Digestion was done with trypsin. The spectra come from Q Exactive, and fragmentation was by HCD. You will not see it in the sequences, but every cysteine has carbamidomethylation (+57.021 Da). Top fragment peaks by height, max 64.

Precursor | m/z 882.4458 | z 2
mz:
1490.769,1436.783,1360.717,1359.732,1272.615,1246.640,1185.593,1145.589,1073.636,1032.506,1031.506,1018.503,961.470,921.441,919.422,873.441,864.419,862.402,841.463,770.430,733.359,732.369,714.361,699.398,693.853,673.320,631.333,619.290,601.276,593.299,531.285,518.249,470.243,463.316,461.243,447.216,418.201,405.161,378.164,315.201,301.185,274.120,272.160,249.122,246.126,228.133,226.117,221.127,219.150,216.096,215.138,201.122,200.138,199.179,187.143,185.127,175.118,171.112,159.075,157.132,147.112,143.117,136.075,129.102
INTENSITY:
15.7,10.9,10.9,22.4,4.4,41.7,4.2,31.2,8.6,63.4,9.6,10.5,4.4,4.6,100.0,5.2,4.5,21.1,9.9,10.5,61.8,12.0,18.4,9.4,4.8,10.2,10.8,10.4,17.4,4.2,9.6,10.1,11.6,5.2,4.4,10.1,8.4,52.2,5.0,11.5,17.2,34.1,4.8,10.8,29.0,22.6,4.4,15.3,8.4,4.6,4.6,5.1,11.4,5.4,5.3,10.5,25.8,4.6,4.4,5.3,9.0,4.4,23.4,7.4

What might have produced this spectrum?
CLMLTLLGEPEQGFR
P(correct): 0.99

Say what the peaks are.
175.118 -> y(1), 733.359 -> y(6), 862.402 -> y(7), 919.422 -> y(8), 1032.506 -> y(9), 1145.589 -> y(10), 1246.640 -> y(11), 1359.732 -> y(12), 1490.769 -> y(13), 274.120 -> b(2), 405.161 -> b(3), 518.249 -> b(4), 619.290 -> b(5), 732.369 -> b(6), 601.276 -> b(5)-18, 714.361 -> b(6)-18, 246.126 -> a(2), 873.441 -> precursor-18^2+, 143.117 -> internal LG-28, 171.112 -> internal LG, 187.143 -> internal LT-28, 215.138 -> internal LT

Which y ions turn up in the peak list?
y1, y6, y7, y8, y9, y10, y11, y12 and y13.